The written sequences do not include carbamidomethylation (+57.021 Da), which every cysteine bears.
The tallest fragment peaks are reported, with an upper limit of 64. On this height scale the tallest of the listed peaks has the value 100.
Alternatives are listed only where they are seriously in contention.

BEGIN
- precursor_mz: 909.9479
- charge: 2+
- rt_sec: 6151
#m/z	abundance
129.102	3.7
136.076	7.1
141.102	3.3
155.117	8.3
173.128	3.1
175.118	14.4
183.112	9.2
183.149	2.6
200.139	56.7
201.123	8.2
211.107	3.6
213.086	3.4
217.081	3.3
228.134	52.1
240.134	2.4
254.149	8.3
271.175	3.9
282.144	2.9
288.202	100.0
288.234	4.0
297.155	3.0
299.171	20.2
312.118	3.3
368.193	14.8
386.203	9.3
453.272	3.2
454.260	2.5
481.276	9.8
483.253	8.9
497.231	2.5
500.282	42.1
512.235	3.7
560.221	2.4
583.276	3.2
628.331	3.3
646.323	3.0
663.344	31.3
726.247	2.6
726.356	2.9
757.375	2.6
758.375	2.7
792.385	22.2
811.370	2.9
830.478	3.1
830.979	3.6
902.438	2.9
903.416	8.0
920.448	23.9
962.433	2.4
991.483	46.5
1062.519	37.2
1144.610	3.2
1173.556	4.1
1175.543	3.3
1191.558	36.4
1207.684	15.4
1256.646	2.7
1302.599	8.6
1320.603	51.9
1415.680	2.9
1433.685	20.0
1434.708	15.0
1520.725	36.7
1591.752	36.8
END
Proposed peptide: NIASLEEAAQEYPDLR - confident
Elemental formula: C78H123N21O29; Calculated monoisotopic mass: 1817.8796 Da; Precursor error: +0.9 ppm; Matched intensity: 85%; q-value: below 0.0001; Protein match: GDAP1 (MEDL_21237, A0A8S3RJJ6); Stretches of unproven order: N1-I2, P13-D14
What each peak is: 136.076 is Imm-Y, 173.128 is internal SL-CO, 175.118 is y1+, 183.112 is internal SL-H2O, 200.139 is a2+, 201.123 is internal SL, 211.107 is b2-NH3+, 213.086 is internal PD, 228.134 is b2+, 271.175 is a3+, 282.144 is b3-NH3+, 288.202 is y2+, 299.171 is b3+, 368.193 is b4-H2O+, 386.203 is b4+, 481.276 is b5-H2O+, 483.253 is y4-NH3+, 500.282 is y4+, 628.331 is b6+, 646.323 is y5-NH3+, 663.344 is y5+, 757.375 is b7+, 792.385 is y6+, 902.438 is y7-H2O+, 903.416 is y7-NH3+, 920.448 is y7+, 991.483 is y8+, 1062.519 is y9+, 1173.556 is y10-H2O+, 1191.558 is y10+, 1320.603 is y11+, 1415.680 is y12-H2O+, 1433.685 is y12+, 1520.725 is y13+, 1591.752 is y14+

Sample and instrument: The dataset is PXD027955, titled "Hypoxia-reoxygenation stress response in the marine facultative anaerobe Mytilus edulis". The sample analysed here came from Mytilus edulis. The sample: material: digestive gland mitochondria; extract: phosphoprotein enrichment; treatment: normoxic control. Protease used: trypsin. The measurements were made on Q Exactive.